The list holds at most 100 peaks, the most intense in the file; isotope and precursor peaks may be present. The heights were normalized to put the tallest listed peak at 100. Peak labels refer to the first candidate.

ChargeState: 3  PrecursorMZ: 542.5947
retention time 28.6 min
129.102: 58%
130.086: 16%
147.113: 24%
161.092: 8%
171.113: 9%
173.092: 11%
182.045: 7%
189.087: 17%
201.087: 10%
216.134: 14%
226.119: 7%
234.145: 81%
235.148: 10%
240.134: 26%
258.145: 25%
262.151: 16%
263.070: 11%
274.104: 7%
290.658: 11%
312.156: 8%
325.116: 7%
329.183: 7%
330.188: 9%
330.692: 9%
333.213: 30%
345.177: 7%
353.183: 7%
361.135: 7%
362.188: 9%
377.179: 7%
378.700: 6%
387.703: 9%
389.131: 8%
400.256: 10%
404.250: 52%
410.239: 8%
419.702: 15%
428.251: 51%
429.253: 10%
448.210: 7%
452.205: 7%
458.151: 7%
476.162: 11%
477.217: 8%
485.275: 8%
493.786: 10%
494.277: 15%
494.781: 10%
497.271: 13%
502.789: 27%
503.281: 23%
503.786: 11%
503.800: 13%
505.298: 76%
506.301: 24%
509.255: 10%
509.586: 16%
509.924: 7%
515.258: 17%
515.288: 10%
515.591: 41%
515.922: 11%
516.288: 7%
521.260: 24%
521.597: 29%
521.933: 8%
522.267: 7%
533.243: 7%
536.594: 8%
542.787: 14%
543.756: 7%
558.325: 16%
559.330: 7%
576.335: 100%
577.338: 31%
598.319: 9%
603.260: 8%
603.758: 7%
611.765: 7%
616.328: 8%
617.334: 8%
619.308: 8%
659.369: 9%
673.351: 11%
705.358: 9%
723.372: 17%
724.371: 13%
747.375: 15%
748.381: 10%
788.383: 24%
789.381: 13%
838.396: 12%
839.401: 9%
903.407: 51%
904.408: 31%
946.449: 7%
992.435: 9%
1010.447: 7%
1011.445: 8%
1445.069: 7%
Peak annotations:
576.335  y6
234.145  y2
505.298  y5
129.102  y1-18
404.250  y4
903.407  b9
428.251  b4
577.338  y6 isotope
904.408  b9 isotope
333.213  y3
521.597  parent-64^3 isotope
240.134  b2-18
258.145  b2
788.383  b8
521.260  parent-64^3
147.113  y1
506.301  y5 isotope
723.372  y7
189.087  ST internal
130.086  y1-17
558.325  y6-18
419.702  y8^2
216.134  y2-18
724.371  y7 isotope
497.271  b5-18
789.381  b8 isotope
838.396  y8
173.092  AT internal
263.070  DM(ox) internal
673.351  b7
235.148  y2 isotope
515.288  b5
201.087  EA internal
429.253  b4 isotope
400.256  a4
659.369  y7-64
362.188  y7^2
992.435  y10-18
387.703  y8-64^2
330.188  y7-64^2
598.319  b6-18
171.113  AV internal
705.358  y7-18
839.401  y8 isotope
521.933  parent-64^3 2nd isotope
1011.445  y10 isotope
477.217  y9^2
312.156  b3-17
389.131  TGDD internal
536.594  parent-18^3
616.328  b6
161.092  ST-28 internal
410.239  b4-18
274.104  TGD internal
452.205  b9^2
516.288  b5 isotope
329.183  b3
361.135  STGD internal
946.449  y10-64
559.330  y6-18 isotope
345.177  VSTG internal
611.765  b12^2
1010.447  y10
353.183  y7-18^2
522.267  parent-64^3 3rd isotope
Call: KEAVSTGDDM(ox)ATAVSK
Est. probability: 99%
Calculated mass: 1624.7614 Da
Cleavages seen: 14 of 15

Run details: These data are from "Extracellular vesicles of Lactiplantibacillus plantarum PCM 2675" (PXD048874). The sample: organism: Lactiplantibacillus plantarum; strain: PCM 2675; material: extracellular vesicles; medium: MRS agar. Proteins were proteolysed with trypsin. The peptides were measured on Q Exactive HF.